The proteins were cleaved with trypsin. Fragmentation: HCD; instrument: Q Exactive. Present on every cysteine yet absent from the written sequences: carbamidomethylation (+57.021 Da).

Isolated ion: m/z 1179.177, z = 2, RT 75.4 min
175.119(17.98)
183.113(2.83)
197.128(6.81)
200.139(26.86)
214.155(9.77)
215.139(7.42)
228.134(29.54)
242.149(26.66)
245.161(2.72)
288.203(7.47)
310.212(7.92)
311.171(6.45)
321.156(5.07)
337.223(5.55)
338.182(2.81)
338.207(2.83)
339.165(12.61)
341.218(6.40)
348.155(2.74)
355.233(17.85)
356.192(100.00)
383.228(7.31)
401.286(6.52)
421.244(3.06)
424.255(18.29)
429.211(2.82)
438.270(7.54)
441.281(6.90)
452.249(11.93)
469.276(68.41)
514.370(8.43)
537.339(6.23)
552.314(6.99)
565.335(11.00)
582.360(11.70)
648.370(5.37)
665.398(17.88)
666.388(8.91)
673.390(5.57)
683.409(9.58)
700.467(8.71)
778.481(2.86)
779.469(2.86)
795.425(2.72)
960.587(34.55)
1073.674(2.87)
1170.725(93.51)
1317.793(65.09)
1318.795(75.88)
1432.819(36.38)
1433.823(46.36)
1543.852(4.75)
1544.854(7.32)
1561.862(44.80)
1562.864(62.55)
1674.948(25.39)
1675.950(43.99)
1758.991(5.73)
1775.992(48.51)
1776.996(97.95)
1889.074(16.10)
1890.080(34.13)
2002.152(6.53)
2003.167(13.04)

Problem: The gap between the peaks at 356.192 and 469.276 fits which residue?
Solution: Difference 113.084, in line with leucine or isoleucine (L/I) (residue mass 113.084).

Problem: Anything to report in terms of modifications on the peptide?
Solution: No, there is none to report.

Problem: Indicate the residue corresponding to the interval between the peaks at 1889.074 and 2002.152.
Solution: Measured gap 113.078 versus residue mass 113.084: a match to leucine or isoleucine (L/I).

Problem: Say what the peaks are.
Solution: b3 356.192, y15 13C 1776.996, y10 1170.725, y11 13C 1318.795, b4 469.276, y11 1317.793, y13 13C 1562.864, y15 1775.992, y12 13C 1433.823, y13 1561.862, y14 13C 1675.950, y12 1432.819, y8 960.587, y16 13C 1890.080, b2 228.134, a2 200.139, int. LQ 242.149, y14 1674.948, y1 175.119, b6-H2O 665.398, int. LQL 355.233, y16 1889.074, y17 13C 2003.167, b3-NH3 339.165, b4-NH3 452.249, b5 582.360, b5-NH3 565.335, int. LQ-CO 214.155, b6 683.409, b6-NH3 666.388, y6 700.467, y4 514.370, y2 288.203, int. IT 215.139, y13-H2O 13C 1544.854, a4 441.281, int. IT-H2O 197.128, y17 2002.152, y3 401.286, int. PYSVLL 673.390, y13-H2O 1543.852, y9 1073.674, b7-H2O 778.481, b7-NH3 779.469, b3-H2O 338.182, int. PYS 348.155

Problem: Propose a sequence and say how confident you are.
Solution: NLQLITLEDFPIPYSVLLLR
Confidence in the match: 0.99
Lower-ranked matches: none close

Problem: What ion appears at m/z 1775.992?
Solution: Peak m/z 1775.992 -> y15: the last 15 residues (TLEDFPIPYSVLLLR), charge 1+.

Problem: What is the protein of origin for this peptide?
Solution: DNA polymerase I (polA, B5Y8H3, Coprothermobacter proteolyticus), residues 222 to 241.

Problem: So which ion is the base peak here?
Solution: The peak at m/z 356.192 comes from b3, that is, the first 3 residues (NLQ), charge 1+.

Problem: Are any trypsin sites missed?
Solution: Zero.